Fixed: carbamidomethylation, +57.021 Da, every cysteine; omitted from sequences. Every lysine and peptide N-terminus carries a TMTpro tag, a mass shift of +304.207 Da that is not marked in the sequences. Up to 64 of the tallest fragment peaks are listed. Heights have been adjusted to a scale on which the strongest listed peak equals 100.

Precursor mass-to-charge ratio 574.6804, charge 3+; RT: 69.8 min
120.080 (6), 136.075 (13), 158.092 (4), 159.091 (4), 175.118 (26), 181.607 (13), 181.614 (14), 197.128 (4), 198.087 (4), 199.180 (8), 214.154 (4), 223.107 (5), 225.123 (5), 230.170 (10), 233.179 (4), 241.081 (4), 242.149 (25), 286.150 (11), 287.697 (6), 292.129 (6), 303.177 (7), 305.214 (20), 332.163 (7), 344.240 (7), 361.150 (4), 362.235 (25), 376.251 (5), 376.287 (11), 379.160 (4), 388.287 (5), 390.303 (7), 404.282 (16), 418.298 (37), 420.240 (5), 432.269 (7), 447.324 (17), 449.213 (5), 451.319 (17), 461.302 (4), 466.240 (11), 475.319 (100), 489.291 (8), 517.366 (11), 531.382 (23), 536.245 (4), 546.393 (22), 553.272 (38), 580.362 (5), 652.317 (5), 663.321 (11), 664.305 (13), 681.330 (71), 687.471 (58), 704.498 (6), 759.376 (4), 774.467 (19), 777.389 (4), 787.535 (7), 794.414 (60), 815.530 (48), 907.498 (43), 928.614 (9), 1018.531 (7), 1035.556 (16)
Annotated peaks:
m/z 175.12: y1 +R
m/z 303.18: y2 +Q
m/z 466.24: y3 +Y
m/z 553.27: y4 +S
m/z 681.33: y5 +Q
m/z 794.41: y6 +I
m/z 907.50: y7 +L
m/z 1035.56: y8 +Q
m/z 362.24: b1 +G
m/z 475.32: b2 +L
m/z 687.47: b4 +VL
m/z 815.53: b5 +Q
m/z 928.61: b6 +L
m/z 158.09: y1-NH3
m/z 286.15: y2-NH3
m/z 449.21: y3-NH3
m/z 536.25: y4-NH3
m/z 663.32: y5-H2O
m/z 664.31: y5-NH3
m/z 332.16: y5-H2O 2+
m/z 777.39: y6-NH3
m/z 1018.53: y8-NH3
m/z 447.32: a2
m/z 546.39: a3
m/z 787.54: a5
m/z 214.15: internal LQ-CO
m/z 242.15: internal LQ
m/z 292.13: internal YQ
m/z 361.15: internal QSY-H2O
m/z 379.16: internal QSY
m/z 136.08: imm(Y)
m/z 305.21: whole tag
Leading candidate: GLVLQLIQSYQR
Probability: 99%
Formula: C72[13C]7H133N19[15N]2O21; Calculated mass: 1721.0160 Da; Bonds covered: 10 of 11; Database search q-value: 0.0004; Protein match: Sentrin-specific protease 3 (SENP3, Q9H4L4); Position in protein: 358-369; Taxon: Homo sapiens

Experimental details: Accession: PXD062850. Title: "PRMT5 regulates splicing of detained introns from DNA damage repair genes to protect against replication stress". Source organism: Homo sapiens. The study asks why Merkel cell carcinoma cells are sensitive to PRMT5 inhibition. Cells were treated with a PRMT5 inhibitor for 4, 8 or 12 days and profiled by multiplexed TMT proteomics, alongside CRISPR screening and transcriptome analysis of detained intron splicing. The digestion used trypsin. Precursors were fragmented using HCD; instrument: Orbitrap Eclipse.